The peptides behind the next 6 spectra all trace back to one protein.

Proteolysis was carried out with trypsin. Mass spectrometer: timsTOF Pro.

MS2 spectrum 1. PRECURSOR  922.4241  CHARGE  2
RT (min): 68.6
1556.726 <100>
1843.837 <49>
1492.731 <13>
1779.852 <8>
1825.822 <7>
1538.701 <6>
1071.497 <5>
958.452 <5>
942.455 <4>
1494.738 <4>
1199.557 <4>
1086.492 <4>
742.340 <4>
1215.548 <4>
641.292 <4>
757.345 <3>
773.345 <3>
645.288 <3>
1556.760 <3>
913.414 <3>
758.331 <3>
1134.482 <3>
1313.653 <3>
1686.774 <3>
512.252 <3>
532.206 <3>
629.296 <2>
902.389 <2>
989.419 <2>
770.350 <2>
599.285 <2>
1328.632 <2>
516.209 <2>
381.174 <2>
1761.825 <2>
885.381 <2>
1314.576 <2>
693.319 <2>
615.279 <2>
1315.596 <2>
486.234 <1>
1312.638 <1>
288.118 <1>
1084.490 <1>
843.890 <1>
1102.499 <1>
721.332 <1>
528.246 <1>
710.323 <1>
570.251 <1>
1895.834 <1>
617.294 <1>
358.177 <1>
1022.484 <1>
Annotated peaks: y(13) = 1556.73, prec = 1843.84, y(13)-64 = 1492.73, y(9) = 1071.50, y(8) = 942.46, y(10) = 1199.56, y(6) = 742.34, y(5) = 641.29, b(7) = 773.35, b(6) = 645.29, prec-18^2 = 913.41, y(4) = 512.25, b(5) = 532.21, b(8) = 902.39, b(9) = 989.42, y(13)-17^2 = 770.35, b(12)-18 = 1314.58, PM[+15.9949]LQE internal = 615.28, PM[+15.9949]LQ internal = 486.23, y(11) = 1312.64, b(3) = 288.12, b(10)-18 = 1084.49, b(10) = 1102.50, y(12)-18^2 = 721.33, a(6) = 617.29, PM[+15.9949]L internal = 358.18
Possible identities:
1. TGEPM[+15.9949]LQESITEFSMK 99%

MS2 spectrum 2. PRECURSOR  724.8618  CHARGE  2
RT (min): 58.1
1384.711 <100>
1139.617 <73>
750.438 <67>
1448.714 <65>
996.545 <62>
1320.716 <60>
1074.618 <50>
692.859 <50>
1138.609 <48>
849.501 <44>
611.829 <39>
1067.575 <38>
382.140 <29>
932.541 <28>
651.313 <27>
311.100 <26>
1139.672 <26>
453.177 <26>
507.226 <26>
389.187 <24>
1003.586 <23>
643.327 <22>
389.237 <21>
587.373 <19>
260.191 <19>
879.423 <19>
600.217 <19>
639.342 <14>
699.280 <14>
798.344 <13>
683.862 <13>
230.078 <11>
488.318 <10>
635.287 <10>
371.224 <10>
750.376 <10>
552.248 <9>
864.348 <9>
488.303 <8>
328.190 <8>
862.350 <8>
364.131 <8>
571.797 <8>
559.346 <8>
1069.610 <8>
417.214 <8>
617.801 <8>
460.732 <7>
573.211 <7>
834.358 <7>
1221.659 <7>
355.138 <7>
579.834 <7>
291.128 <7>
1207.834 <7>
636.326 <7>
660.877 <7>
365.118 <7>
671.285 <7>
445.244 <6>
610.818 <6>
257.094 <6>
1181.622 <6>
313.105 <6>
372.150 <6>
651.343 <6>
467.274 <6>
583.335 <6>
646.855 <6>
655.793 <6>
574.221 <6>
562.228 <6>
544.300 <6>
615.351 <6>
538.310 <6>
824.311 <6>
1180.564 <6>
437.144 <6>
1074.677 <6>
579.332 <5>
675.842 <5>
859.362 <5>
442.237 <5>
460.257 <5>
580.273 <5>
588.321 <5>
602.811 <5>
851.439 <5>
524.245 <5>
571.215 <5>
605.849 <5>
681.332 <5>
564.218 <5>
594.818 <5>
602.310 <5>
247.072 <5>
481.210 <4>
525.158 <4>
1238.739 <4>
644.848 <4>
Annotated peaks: y(6) = 750.44, prec = 1448.71, y(8) = 996.55, y(10)-64 = 1074.62, prec-64^2 = 692.86, y(10) = 1138.61, y(7) = 849.50, y(9) = 1067.58, b(3) = 382.14, y(8)-64 = 932.54, b(2) = 311.10, b(4) = 453.18, y(11)^2 = 643.33, y(3) = 389.24, y(5) = 587.37, y(2) = 260.19, b(5) = 600.22, b(6) = 699.28, b(7)-64 = 798.34, y(3)-18 = 371.22, y(4) = 488.30, b(7) = 862.35, b(3)-18 = 364.13, a(6) = 671.29, AM[+15.9949]VY internal = 481.21
Possible identities:
1. YM[+15.9949]AAM[+15.9949]VYVVELK 99%

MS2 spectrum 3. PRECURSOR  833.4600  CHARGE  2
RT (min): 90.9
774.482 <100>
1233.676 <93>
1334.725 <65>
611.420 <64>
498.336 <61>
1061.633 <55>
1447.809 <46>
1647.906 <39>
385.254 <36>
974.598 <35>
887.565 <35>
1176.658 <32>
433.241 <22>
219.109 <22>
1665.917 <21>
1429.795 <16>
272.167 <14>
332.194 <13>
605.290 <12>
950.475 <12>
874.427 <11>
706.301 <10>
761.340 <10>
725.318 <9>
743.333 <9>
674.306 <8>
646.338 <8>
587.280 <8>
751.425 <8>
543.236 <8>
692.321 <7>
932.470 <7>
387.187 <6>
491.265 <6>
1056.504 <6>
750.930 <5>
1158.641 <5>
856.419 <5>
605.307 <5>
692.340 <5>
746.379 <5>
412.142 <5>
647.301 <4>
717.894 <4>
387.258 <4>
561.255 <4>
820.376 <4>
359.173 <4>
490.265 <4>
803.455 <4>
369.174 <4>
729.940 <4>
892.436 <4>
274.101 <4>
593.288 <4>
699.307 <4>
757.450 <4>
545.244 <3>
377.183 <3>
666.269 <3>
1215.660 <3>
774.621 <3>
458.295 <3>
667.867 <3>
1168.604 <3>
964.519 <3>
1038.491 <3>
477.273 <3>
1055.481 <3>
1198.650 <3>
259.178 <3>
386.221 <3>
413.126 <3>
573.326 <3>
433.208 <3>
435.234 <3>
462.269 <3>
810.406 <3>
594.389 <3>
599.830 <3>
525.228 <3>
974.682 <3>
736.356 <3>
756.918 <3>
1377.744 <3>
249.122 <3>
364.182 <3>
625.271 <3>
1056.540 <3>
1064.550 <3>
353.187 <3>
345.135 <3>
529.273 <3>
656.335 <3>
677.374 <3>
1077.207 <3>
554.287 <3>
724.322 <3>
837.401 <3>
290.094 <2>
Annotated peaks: y(6) = 774.48, y(11) = 1233.68, y(12) = 1334.73, y(5) = 611.42, y(4) = 498.34, y(9) = 1061.63, y(13) = 1447.81, y(3) = 385.25, y(8) = 974.60, y(7) = 887.57, y(10) = 1176.66, b(4) = 433.24, b(2) = 219.11, prec = 1665.92, y(13)-18 = 1429.80, y(2) = 272.17, b(3) = 332.19, b(6) = 605.29, b(9)-18 = 874.43, b(8)-18 = 761.34, b(7)-18 = 674.31, b(6)-18 = 587.28, b(7) = 692.32, LTGD internal = 387.19, y(10)-18 = 1158.64, b(5) = 490.27, b(9) = 892.44, TGD internal = 274.10, y(6)-17 = 757.45, y(11)-18 = 1215.66, y(12)^2 = 667.87, a(5) = 462.27, y(5)-17 = 594.39, SLY internal = 364.18, DSS internal = 290.09
Possible identities:
1. FALTGDSSLYILLPR 99%

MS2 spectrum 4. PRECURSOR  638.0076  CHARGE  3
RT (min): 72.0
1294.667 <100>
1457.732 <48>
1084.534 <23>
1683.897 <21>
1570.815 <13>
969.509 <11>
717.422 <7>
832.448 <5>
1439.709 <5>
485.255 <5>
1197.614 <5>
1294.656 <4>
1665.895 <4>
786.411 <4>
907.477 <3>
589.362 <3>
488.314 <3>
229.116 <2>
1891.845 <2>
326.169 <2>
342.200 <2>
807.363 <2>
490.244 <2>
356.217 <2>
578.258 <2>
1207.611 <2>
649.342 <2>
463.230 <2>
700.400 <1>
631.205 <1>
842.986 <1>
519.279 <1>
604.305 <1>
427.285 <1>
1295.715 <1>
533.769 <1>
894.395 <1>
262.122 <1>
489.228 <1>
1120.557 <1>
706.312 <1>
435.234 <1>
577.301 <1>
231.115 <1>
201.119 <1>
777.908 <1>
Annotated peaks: y(11) = 1294.67, y(12) = 1457.73, y(9) = 1084.53, y(14) = 1683.90, y(13) = 1570.82, y(8) = 969.51, y(6) = 717.42, y(7) = 832.45, y(12)-18 = 1439.71, y(8)^2 = 485.26, y(10) = 1197.61, y(14)-18 = 1665.90, y(5) = 589.36, y(4) = 488.31, b(2) = 229.12, PLD internal = 326.17, b(3) = 342.20, ELL internal = 356.22, PLDHD internal = 578.26, PLDH internal = 463.23, y(6)-17 = 700.40, ELLY internal = 519.28, y(9)-18^2 = 533.77, YPLD internal = 489.23, PLDHDQ internal = 706.31, a(2) = 201.12
Possible identities:
1. VELLYPLDHDQTSIIR 99%

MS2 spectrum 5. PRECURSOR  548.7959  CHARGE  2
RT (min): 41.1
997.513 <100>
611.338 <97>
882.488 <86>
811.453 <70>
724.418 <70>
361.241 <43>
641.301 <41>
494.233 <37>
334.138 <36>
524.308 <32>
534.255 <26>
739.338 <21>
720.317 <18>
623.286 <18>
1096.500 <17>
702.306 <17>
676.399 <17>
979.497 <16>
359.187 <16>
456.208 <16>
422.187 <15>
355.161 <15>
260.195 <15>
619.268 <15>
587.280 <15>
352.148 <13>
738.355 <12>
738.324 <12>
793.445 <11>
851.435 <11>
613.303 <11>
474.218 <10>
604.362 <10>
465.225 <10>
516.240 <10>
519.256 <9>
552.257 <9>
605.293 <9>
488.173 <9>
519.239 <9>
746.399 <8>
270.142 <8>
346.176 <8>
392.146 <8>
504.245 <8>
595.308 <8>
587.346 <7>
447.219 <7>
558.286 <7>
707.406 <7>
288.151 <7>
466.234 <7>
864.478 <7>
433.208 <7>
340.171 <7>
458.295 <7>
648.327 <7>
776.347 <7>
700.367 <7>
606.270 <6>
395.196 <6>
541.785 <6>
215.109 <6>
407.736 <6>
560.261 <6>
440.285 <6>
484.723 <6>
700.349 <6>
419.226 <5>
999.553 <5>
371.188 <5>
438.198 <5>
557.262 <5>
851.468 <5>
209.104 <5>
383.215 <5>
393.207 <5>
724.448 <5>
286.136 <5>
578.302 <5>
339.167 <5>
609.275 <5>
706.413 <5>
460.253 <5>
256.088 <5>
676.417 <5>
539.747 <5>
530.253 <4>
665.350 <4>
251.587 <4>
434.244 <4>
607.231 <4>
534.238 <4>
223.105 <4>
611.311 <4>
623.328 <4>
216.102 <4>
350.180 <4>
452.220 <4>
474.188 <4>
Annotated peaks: y(9) = 997.51, y(5) = 611.34, y(8) = 882.49, y(7) = 811.45, y(6) = 724.42, y(3) = 361.24, SYT-18 internal = 334.14, y(4) = 524.31, y(9)-18 = 979.50, ASIS internal = 359.19, b(4)-18 = 355.16, y(2) = 260.20, SYT internal = 352.15, y(7)-18 = 793.45, SIS-18 internal = 270.14, SIS internal = 288.15, y(8)-18 = 864.48, b(3) = 286.14, y(6)-18 = 706.41
Possible identities:
1. VDASISYTIK 99%

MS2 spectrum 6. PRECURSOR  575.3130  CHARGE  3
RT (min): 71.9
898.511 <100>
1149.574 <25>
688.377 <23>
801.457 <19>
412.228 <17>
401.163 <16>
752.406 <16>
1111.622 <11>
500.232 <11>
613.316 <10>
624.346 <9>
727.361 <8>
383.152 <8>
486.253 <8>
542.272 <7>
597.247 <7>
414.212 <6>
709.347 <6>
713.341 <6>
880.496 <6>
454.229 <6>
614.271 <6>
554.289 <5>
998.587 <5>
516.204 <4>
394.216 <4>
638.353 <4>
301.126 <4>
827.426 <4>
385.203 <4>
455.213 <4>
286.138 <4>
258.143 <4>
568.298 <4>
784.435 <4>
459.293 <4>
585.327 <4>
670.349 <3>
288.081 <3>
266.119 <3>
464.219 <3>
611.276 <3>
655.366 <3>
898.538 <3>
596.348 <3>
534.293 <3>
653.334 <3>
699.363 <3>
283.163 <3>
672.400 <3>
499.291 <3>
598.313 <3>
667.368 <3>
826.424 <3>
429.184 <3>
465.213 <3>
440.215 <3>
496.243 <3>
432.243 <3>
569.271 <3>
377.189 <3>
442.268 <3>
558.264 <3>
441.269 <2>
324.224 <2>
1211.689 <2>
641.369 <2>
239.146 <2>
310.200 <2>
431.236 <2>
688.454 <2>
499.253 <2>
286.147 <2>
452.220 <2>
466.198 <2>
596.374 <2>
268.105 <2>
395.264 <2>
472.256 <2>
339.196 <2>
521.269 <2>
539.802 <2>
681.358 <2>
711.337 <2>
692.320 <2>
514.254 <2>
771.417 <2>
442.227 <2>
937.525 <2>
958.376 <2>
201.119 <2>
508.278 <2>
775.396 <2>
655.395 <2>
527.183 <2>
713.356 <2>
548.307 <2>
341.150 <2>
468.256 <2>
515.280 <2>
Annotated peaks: y(7) = 898.51, y(5) = 688.38, y(6) = 801.46, y(3) = 412.23, b(4) = 401.16, PLLYHQ internal = 752.41, y(9) = 1111.62, b(6) = 613.32, PLLYH internal = 624.35, b(7) = 727.36, b(4)-18 = 383.15, a(5) = 486.25, LYHQ internal = 542.27, LYH internal = 414.21, b(7)-18 = 709.35, y(3)-18 = 394.22, YH internal = 301.13, GDLV internal = 385.20, b(3) = 286.14, a(3) = 258.14, y(6)-17 = 784.44, DGD internal = 288.08, a(7) = 699.36, y(8)^2 = 499.29, b(8) = 826.42, YHQ internal = 429.18, b(5)-18 = 496.24, y(4)-17 = 558.26, PLL internal = 324.22, b(5) = 514.25, DLVN internal = 442.23, a(2) = 201.12
Possible identities:
1. LDGDLVNVPLLYHQK 99%

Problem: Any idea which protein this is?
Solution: Serpin peptidase inhibitor, clade G (C1 inhibitor), member 1 (serping1, A0A8C9Z060, Sander lucioperca).

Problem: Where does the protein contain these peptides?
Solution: VDASISYTIK (107-116), VELLYPLDHDQTSIIR (152-167), TGEPMLQESITEFSMK (221-236), LDGDLVNVPLLYHQK (401-415), YMAAMVYVVELK (416-427), FALTGDSSLYILLPR (433-447).

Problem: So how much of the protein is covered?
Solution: Covered: 84 of 585 residues = 14%.